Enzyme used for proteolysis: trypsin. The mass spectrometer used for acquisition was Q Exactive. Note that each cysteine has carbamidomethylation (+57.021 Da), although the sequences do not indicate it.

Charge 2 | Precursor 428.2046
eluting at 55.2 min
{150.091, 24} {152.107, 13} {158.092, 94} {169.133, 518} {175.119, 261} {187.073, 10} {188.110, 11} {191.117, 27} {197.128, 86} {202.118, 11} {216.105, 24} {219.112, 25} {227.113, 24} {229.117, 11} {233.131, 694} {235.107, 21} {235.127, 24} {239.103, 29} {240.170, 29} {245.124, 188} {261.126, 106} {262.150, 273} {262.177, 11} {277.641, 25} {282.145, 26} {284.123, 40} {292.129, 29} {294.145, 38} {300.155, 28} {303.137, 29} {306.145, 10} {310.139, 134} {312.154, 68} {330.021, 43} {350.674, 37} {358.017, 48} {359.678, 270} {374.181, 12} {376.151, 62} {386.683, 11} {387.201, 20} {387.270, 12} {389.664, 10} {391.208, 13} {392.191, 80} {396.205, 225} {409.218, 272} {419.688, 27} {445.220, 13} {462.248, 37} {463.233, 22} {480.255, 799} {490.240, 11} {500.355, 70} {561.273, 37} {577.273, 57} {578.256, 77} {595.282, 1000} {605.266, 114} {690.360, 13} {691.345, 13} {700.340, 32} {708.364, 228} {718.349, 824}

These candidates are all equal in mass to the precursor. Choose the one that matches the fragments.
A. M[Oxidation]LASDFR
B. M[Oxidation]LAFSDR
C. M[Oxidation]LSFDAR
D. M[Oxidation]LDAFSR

D

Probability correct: 99%
Fragment ions:
mz,ion
595.282,y5
480.255,y4
233.131,a2
262.150,y2
409.218,y3
175.119,y1
708.364,y6
396.205,precursor-64^2+
245.124,y2-17
261.126,b2
158.092,y1-17
197.128,b2-64
392.191,y3-17
578.256,y5-17
312.154,b3-64
376.151,b3
577.273,y5-18
462.248,y4-18
300.155,int(LDA)
419.688,precursor-17^2+
191.117,int(AF-28)
219.112,int(AF)
463.233,y4-17
235.107,int(FS)
690.360,y6-18
691.345,y6-17
391.208,y3-18
229.117,int(LD)
187.073,int(DA)
306.145,int(AFS)